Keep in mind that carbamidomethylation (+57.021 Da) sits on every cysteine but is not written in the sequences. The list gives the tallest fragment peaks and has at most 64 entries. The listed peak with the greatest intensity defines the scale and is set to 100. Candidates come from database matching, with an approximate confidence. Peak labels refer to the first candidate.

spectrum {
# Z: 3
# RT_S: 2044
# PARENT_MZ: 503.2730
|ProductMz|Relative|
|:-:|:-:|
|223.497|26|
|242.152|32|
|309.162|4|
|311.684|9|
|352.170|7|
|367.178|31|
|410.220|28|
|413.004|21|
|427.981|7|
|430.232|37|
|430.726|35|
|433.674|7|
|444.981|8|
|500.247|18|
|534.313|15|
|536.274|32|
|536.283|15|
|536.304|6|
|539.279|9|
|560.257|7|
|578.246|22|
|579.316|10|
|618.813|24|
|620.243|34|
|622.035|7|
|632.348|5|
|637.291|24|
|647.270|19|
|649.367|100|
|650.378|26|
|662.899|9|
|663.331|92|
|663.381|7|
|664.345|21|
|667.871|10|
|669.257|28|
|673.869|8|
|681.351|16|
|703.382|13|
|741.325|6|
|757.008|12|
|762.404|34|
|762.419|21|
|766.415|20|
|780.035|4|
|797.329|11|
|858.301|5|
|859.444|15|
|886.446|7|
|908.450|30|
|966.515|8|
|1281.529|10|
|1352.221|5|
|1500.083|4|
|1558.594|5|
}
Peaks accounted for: y6 663.331 | y7 +V 762.404 | y8 +P 859.444 | y8^2+ 430.232 | b5 536.283 | b6 +I 649.367 | b13^2+ 681.351
Putative peptide: VHELGIPVDSSVQK
ID confidence: strong, 90%
Theoretical neutral mass: 1506.8042 Da
Cleavages seen: 5 of 13
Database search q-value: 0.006
From protein: Actin, cytoplasmic 2 (NEF87_000411, A0ABY6HKS1)
Protein's organism: Candidatus Lokiarchaeum
Neutral mass: 1506.797 Da

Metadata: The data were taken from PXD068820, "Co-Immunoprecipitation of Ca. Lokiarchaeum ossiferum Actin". Taxonomy: Candidatus Lokiarchaeum ossiferum. Sample details: material: formaldehyde-crosslinked cell lysate; treatment: anti-Lokiactin antibody pull-down; extract: immunoprecipitation, on-bead digest. Proteolysis: trypsin. Mass spectrometer: timsTOF HT.